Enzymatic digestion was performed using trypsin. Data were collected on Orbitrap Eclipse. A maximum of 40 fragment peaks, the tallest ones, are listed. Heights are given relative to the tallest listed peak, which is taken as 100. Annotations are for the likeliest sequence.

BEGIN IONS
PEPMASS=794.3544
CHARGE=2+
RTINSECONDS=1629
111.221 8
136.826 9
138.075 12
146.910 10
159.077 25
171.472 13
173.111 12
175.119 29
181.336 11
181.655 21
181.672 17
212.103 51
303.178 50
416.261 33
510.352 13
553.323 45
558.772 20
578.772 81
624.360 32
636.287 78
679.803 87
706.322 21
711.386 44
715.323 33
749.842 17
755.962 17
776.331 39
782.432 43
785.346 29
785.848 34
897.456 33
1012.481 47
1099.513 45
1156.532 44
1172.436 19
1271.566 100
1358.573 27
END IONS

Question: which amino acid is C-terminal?
Residue: arginine (R).

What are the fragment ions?
y1 +R	175.119
y2 +Q	303.178
y3 +I	416.261
y4 +H	553.323
y5 +A	624.360
y6 +S	711.386
y7 +A	782.432
y8 +D	897.456
y9 +D	1012.481
y10 +S	1099.513
y11 +G	1156.532
y11²⁺	578.772
y12 +N[Deamidated]	1271.566
y12²⁺	636.287
y13²⁺ +S	679.803
y14²⁺ +A	715.323
b2 +AS	159.077
b13	1172.436
y14-H2O²⁺	706.322
y15-H2O²⁺	749.842
b3-H2O	212.103
parent-H2O²⁺	785.346
parent-NH3²⁺	785.848

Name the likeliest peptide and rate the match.
ASASN[Deamidated]GSDDASAHIQR (99%)

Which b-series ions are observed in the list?
b2 and b13.

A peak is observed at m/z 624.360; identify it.
The ion y5 gives the peak at m/z 624.360; it corresponds to the last 5 residues (AHIQR), charge 1+.

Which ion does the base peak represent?
You are looking at y12 at m/z 1271.566, which corresponds to the last 12 residues (NGSDDASAHIQR), charge 1+.